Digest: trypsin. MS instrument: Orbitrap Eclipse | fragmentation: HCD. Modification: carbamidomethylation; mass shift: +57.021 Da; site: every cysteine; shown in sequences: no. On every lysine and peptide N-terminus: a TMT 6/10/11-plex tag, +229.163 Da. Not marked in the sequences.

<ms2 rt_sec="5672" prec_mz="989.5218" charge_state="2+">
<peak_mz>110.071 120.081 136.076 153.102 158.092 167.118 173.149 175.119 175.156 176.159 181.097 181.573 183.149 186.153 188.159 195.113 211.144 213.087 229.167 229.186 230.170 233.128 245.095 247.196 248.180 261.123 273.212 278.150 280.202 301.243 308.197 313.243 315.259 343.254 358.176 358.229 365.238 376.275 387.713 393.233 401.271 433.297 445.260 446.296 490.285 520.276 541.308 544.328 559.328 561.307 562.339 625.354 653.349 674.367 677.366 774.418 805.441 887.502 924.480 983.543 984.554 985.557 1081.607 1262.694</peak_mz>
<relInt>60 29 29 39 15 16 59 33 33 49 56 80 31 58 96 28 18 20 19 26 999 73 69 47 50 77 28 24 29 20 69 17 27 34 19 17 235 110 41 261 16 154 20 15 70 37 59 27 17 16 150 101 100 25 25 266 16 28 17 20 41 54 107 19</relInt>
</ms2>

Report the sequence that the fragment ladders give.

The precursor's neutral mass is 1977.029 Da, given m/z 989.5218 and charge 2+.

y ions: C-terminus first, starting mass water plus a proton (19.018):
y1 376.275: +357.257 = K(+229.16)
y2 433.297: +57.022 = G
y3 562.339: +129.042 = E
y4 677.366: +115.027 = D
y5 774.418: +97.052 = P
y6 887.502: +113.084 = L/I
y7 984.554: +97.052 = P
y8 1081.607: +97.053 = P
From: last y ion; to: whole peptide (MH+); difference: 896.43 = a gap (residues unknown)

b fragments, read from the N-terminus, starting with one proton (1.007):
b1 393.233: +392.226 = Y with the terminal +229.16
b2 490.285: +97.052 = P
b3 653.349: +163.064 = Y

The complement of y 1081.607 lies 244.09 from b 653.349: a gap, perhaps D + E, or M(+15.99) + P

These steps get as far as YPY(244.09 Da)PPLPDEGK, leaving the gaps open. L is written for L/I.

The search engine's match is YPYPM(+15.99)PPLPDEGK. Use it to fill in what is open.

244.09 = PM(+15.99) (calculated 244.088)
Total: 1977.032 Da calculated, 1977.029 Da from the precursor.

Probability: 99%
Assignments:
mz,ion
136.08,Imm-Y
230.17,cleaved tag
308.20,internal-PPL
358.18,internal-PYP
365.24,a1
376.28,y1
393.23,b1
433.30,y2
490.29,b2
520.28,internal-PPLPD
541.31,y8++
544.33,y3-H2O
562.34,y3
625.35,a3
653.35,b3
677.37,y4
774.42,y5
887.50,y6
984.55,y7
1081.61,y8